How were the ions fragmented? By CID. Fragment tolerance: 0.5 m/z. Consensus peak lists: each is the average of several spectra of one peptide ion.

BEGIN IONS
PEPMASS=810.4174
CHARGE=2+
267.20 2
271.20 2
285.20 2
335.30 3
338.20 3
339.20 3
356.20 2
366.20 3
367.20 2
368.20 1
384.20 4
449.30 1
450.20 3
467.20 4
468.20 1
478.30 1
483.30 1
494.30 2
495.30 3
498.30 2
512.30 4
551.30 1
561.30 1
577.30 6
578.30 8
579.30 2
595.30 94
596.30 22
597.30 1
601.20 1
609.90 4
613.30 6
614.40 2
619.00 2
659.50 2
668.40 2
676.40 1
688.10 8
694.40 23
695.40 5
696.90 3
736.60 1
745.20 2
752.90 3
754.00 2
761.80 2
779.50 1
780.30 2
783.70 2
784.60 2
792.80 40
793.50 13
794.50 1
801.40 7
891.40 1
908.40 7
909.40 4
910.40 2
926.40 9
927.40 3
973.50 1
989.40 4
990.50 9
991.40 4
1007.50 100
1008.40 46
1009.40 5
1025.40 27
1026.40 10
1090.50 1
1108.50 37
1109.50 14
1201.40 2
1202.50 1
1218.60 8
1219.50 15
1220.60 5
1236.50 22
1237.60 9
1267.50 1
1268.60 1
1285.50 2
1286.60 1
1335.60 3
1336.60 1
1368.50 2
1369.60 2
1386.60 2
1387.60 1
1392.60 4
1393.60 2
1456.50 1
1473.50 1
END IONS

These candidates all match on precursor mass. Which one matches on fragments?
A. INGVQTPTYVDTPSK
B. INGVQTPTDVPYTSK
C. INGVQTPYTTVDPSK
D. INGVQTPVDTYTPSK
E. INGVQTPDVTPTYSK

B, sequence INGVQTPTDVPYTSK.

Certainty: 0.99
Marked peaks:
| m/z | ion |
|---|---|
| 285.20 | b3 |
| 335.30 | y3 |
| 366.20 | b4-18 |
| 384.20 | b4 |
| 494.30 | b5-18 |
| 495.30 | b5-17 |
| 512.30 | b5 |
| 577.30 | y5-18 |
| 578.30 | y5-17 |
| 579.30 | y5-17 isotope |
| 595.30 | y5 |
| 613.30 | b6 |
| 614.40 | b6 isotope |
| 694.40 | y6 |
| 695.40 | y6 isotope |
| 696.90 | y13^2 |
| 793.50 | b8-18 |
| 794.50 | b8-18 isotope |
| 801.40 | precursor-18^2 |
| 908.40 | b9-18 |
| 926.40 | b9 |
| 927.40 | b9 isotope |
| 989.40 | y9-18 |
| 990.50 | y9-17 |
| 991.40 | y9-17 isotope |
| 1007.50 | y9 |
| 1008.40 | y9 isotope |
| 1025.40 | b10 |
| 1026.40 | b10 isotope |
| 1108.50 | y10 |
| 1109.50 | y10 isotope |
| 1218.60 | y11-18 |
| 1219.50 | y11-17 |
| 1220.60 | y11-17 isotope |
| 1236.50 | y11 |
| 1237.60 | y11 isotope |
| 1285.50 | b12 |
| 1286.60 | b12 isotope |
| 1335.60 | y12 |
| 1336.60 | y12 isotope |
| 1386.60 | b13 |
| 1387.60 | b13 isotope |
| 1392.60 | y13 |
| 1393.60 | y13 isotope |